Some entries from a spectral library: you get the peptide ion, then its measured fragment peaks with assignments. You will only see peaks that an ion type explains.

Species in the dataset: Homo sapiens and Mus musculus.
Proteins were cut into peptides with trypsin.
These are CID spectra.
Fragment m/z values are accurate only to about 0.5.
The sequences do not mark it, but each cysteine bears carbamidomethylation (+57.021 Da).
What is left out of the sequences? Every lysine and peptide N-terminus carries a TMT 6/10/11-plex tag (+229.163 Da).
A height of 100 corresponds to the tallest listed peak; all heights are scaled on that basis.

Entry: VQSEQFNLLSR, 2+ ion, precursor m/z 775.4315
301.08 21 a1
329.25 52 b1
457.17 37 b2
673.21 36 b4
674.31 19 b4 iso1
801.36 37 b5
860.42 17 y7-NH3
877.29 36 y7
878.48 19 y7 iso1
948.34 29 b6
1062.33 31 b7
1063.24 20 b7 iso1
1093.42 37 y9
1094.28 24 y9 iso1
1175.38 39 b8
1221.41 100 y10
1222.43 49 y10 iso1
1288.39 18 b9
1375.49 18 b10
Chance of being right: 0.99

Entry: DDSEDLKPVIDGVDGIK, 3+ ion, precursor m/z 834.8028
376.09 29 y1
460.20 17 b2
546.27 81 y3
631.14 83 b7^2
661.25 25 y4
729.80 26 b9^2
760.35 20 y5
786.37 24 b10^2
791.28 53 b5
792.28 29 b5 iso1
799.70 86 y11^2
817.46 100 y6
818.42 31 y6 iso1
828.82 12 precursor-H2O^3
843.59 53 b11^2
856.62 74 y12^2
921.29 23 b13^2
978.92 52 b14^2 or y14^2
1022.27 37 y15^2
1241.49 31 y10
1242.29 23 y10 iso1
Chance of being right: 0.98